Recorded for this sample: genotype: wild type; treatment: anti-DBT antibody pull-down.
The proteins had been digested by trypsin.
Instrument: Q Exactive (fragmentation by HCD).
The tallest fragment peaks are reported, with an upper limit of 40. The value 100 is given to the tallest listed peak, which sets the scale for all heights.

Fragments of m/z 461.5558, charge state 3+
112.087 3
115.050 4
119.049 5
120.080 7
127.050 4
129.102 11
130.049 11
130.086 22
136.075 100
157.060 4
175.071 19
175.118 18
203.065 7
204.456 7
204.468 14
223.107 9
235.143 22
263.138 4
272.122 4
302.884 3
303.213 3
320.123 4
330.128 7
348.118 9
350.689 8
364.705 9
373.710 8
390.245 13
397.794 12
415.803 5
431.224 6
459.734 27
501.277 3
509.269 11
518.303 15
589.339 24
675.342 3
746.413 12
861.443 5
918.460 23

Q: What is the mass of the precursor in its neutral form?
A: A neutral mass of 1381.646 Da follows from (m/z − 1.00728) × 3.

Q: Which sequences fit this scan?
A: DSYVGDEARSKR
Posterior probability: 0.90

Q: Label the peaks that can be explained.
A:
175.118 y1 +R
303.213 y2 +K
390.245 y3 +S
746.413 y6 +EAR
373.710 y6++
861.443 y7 +D
431.224 y7++
918.460 y8 +G
459.734 y8++
509.269 y9++ +V
203.065 b2 +DS
364.705 y6-H2O++
348.118 b3-H2O
175.071 a2
235.143 internal YV-CO
263.138 internal YV
272.122 internal VGD
112.087 imm. R-NH3
136.075 imm. Y

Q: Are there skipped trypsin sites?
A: Yes; the enzyme missed 2, after R9 and K11.